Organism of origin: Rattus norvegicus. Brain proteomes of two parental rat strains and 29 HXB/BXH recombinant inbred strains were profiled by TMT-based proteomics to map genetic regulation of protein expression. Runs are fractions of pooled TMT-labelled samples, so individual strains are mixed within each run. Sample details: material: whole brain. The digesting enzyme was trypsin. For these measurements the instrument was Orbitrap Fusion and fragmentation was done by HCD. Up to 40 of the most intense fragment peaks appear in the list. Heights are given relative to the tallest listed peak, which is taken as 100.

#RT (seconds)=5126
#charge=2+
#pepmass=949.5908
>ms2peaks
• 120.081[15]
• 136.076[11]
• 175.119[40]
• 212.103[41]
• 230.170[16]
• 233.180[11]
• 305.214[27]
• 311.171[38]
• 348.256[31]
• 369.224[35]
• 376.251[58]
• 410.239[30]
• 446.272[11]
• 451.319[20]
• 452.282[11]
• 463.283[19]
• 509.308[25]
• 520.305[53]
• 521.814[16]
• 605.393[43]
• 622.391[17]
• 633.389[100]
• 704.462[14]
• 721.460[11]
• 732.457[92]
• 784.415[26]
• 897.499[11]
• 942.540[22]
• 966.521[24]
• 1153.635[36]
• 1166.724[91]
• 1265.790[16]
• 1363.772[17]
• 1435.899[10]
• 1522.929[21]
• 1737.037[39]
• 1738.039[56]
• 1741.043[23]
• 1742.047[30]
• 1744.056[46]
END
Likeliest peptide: [TMTpro]-ASGLVPNVVVLVATVR
Chance of being right: 90%
Modifications: a TMTpro tag on the N-terminus; Theoretical neutral mass: 1897.1685 Da; Explained intensity: 62%; Cleavages seen: 7 of 15; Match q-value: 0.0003; Species: Rattus norvegicus; Precursor neutral mass: 1897.167 Da; Residues the ladder does not order: P6-V12, A13-V15
Peaks accounted for:
175.119 y1
212.103 internal PN
305.214 whole tag
311.171 internal VPN
348.256 a1
376.251 b1
410.239 internal VPNV
446.272 y4
463.283 b2
509.308 internal PNVVV
520.305 b3
605.393 a4
622.391 internal PNVVVL
633.389 b4
704.462 a5
732.457 b5
1166.724 y11
1265.790 y12
1435.899 y14
1522.929 y15